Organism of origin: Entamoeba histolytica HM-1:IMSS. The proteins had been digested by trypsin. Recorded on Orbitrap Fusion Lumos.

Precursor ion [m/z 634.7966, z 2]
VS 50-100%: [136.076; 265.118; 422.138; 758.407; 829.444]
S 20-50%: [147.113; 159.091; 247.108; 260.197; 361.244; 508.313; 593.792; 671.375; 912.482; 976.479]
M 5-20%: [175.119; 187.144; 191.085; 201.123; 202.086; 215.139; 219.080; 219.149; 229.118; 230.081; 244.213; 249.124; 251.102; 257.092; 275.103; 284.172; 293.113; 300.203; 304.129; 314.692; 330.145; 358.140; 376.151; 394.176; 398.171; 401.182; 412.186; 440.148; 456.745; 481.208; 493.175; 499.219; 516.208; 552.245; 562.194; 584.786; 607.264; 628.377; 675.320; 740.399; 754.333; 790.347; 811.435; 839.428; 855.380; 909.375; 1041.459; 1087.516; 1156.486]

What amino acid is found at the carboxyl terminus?
Residue: lysine (K).

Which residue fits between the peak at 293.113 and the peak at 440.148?
A residue mass of 147.035, that of methionine (M) with oxidation, matches the observed gap of 147.035.

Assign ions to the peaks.
136.076 imm Y; 147.113 y1; 187.144 int(TL-CO); 191.085 int(M(ox)A-CO); 215.139 int(TL); 219.080 int(M(ox)A); 249.124 int(FT); 251.102 int(SY); 260.197 y2; 265.118 a2; 275.103 b2-H2O; 293.113 b2; 361.244 y3; 376.151 b3-CH4SO; 394.176 int(YFT-H2O); 398.171 int(SYF); 412.186 int(YFT); 422.138 b3-H2O; 440.148 b3; 493.175 b4-H2O; 499.219 int(SYFT); 508.313 y4; 671.375 y5; 740.399 y6-H2O; 758.407 y6; 811.435 y7-H2O; 829.444 y7; 912.482 y8-CH4SO; 976.479 y8

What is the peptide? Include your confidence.
EYM(ox)ASYFTLK
Conf.: 0.99